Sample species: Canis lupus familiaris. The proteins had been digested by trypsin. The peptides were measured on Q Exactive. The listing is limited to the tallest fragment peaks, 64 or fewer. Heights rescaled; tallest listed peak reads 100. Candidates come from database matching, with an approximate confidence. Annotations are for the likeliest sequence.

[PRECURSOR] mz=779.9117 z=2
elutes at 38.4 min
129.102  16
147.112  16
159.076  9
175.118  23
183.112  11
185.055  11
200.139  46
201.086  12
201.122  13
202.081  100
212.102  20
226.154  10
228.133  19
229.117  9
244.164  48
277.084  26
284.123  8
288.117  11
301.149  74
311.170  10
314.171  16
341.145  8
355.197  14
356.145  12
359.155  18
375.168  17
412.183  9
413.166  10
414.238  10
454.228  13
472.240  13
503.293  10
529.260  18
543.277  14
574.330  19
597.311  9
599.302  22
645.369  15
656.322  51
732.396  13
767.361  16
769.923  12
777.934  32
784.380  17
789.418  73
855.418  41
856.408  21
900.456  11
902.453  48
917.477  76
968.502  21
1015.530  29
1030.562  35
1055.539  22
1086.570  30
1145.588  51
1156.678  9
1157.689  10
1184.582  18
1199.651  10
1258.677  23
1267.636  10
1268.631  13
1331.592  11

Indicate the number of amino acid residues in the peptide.
16 residues long.

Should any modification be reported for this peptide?
The answer is no.

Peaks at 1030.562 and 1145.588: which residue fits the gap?
The residue matching the gap of 115.026 is aspartate (D), residue mass 115.027.

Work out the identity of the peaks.
175.118 y1 +R; 503.293 y5; 574.330 y6 +A; 645.369 y7 +A; 732.396 y8 +S; 789.418 y9 +G; 917.477 y10 +Q; 1030.562 y11 +I; 1145.588 y12 +D; 1258.677 y13 +L; 202.081 b2 +SN; 301.149 b3 +V; 414.238 b4 +L; 529.260 b5 +D; 900.456 y10-17; 185.055 b2-17; 284.123 b3-17

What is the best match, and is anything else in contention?
1) SNVLDIQGSAAGSAIR, 0.99
Probably co-isolated: NLM[Oxidation]ESLAQGPEEPK, 2+, precursor 779.87. Ions: 147.112 y1; 228.133 b2; 244.164 y2; 375.168 b3; 599.302 y5; 656.322 y6; 784.380 y7; 855.418 y8; 968.502 y9; 1055.539 y10; 1184.582 y11